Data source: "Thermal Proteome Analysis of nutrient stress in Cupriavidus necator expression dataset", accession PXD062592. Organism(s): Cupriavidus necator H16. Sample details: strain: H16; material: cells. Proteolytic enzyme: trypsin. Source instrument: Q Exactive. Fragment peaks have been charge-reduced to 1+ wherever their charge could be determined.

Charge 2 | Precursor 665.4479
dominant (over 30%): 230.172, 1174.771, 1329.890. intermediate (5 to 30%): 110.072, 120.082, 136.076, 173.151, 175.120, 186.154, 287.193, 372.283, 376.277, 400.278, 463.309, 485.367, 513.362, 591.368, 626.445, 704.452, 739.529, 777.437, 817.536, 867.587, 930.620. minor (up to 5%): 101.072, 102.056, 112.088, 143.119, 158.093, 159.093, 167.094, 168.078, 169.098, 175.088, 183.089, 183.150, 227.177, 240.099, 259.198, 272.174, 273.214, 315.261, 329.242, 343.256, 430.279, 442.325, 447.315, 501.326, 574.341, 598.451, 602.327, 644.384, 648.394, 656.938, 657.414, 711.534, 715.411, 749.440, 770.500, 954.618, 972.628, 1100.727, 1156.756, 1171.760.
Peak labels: {"101.072": "immonium Q", "230.172": "intact tag", "259.198": "a1+", "287.193": "b1+", "372.283": "a2+", "376.277": "y1+", "400.278": "b2+", "463.309": "y2+", "485.367": "a3+", "513.362": "b3+", "574.341": "y3-NH3+", "591.368": "y3+", "598.451": "a4+", "626.445": "b4+", "656.938": "p-NH3++", "704.452": "y4+", "711.534": "a5+", "739.529": "b5+", "817.536": "y5+", "867.587": "b6+", "930.620": "y6+", "954.618": "b7+", "1329.890": "p+"}
Peptide matches:
1) [+229.1629]-GLLLLQSK[+229.1629], 99%
Modifications: a TMT 6/10/11-plex tag on the N-terminus and a TMT 6/10/11-plex tag on K8; Calculated monoisotopic mass: 1328.8797 Da; Error: +1.1 ppm; Explained intensity: 66%; Backbone bonds with an ion: 7 of 7; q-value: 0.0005; Protein: Lipoprotein (H16_A0813, Q0KDG1); Species: Cupriavidus necator; Measured neutral mass: 1328.881 Da